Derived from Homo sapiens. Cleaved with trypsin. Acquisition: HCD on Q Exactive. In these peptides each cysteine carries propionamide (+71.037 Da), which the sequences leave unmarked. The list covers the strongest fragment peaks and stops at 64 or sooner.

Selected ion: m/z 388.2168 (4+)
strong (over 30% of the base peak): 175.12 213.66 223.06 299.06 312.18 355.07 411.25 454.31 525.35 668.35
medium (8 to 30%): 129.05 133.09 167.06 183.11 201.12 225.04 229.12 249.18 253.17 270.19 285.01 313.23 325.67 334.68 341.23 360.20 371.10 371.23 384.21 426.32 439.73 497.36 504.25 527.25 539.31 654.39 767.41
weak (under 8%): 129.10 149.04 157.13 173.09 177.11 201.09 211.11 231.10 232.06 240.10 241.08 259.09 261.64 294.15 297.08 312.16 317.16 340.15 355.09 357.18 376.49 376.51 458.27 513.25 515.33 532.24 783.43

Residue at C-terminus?
The residue is arginine (R).

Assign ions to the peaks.
mz,ion
175.12,y_1
312.18,y_2
411.25,y_3
539.31,y_4
668.35,y_5
334.68,y_5++
767.41,y_6
384.21,y_6++
513.25,y_8++
270.19,b_2
341.23,b_3
454.31,b_4
525.35,b_5
654.39,b_6
783.43,b_7
261.64,y_4-NH3++
325.67,y_5-H2O++
439.73,y_7-H2O++
504.25,y_8-H2O++
253.17,b_2-NH3
313.23,a_3
426.32,a_4
497.36,a_5
173.09,internal AE-CO
201.09,internal AE
201.12,internal EV-CO
211.11,internal EV-H2O
229.12,internal EV
231.10,internal EE-CO
241.08,internal EE-H2O
259.09,internal EE
357.18,internal VEQ

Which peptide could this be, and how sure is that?
LRALAEEVEQVHR
Posterior probability: 99%

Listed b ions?
b2, b3, b4, b5, b6 and b7.